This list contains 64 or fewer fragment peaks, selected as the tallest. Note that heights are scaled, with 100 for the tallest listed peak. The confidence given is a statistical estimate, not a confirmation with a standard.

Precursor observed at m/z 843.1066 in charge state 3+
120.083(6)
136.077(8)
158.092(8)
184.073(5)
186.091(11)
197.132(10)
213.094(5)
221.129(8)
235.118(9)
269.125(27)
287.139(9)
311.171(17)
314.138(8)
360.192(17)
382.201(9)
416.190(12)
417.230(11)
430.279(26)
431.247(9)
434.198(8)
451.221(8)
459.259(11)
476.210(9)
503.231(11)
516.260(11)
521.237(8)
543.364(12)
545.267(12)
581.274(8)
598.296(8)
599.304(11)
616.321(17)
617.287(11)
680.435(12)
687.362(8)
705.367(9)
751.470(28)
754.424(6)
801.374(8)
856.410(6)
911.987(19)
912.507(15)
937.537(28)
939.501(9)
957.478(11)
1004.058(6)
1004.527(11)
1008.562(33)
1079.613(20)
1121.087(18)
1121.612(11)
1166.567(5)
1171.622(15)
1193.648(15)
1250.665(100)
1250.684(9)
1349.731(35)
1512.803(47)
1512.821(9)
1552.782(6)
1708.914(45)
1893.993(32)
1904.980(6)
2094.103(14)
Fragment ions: 1512.80 (y14) | 1708.91 (y16) | 1349.73 (y13) | 1008.56 (y9) | 1893.99 (y18) | 751.47 (y7) | 937.54 (y8) | 269.13 (b3-18) | 430.28 (y4) | 1079.61 (y10) | 911.99 (y17(2+)) | 1121.09 (y21(2+)) | 616.32 (b6-18) | 311.17 (internal NPV) | 360.19 (internal PVY) | 1171.62 (y22(2+)) | 1193.65 (y11) | 2094.10 (y20) | 680.44 (y6) | 416.19 (b4-18) | 543.36 (y5) | 459.26 (internal PVYV) | 617.29 (b6-17) | 186.09 (b2) | 503.23 (b5-18) | 197.13 (internal PV) | 705.37 (b7) | 1250.68 (y12) | 287.14 (b3) | 801.37 (b8-18) | 687.36 (b7-18) | 136.08 (Y immonium) | 158.09 (a2) | 434.20 (b4) | 521.24 (b5) | 1004.06 (y19(2+)) | 120.08 (F immonium)
Proposed peptide: NATFSIANPVYVGNAAWAHILAAR
Confidence: high, 99%
Calculated monoisotopic mass: 2526.3132 Da
Precursor mass error: -6.0 ppm
Matched intensity: 66%
Measured neutral mass: 2526.298 Da
Residues whose order the peaks leave open: N1-A2, P9-V10, L21-R24

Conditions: Cleavage enzyme: trypsin.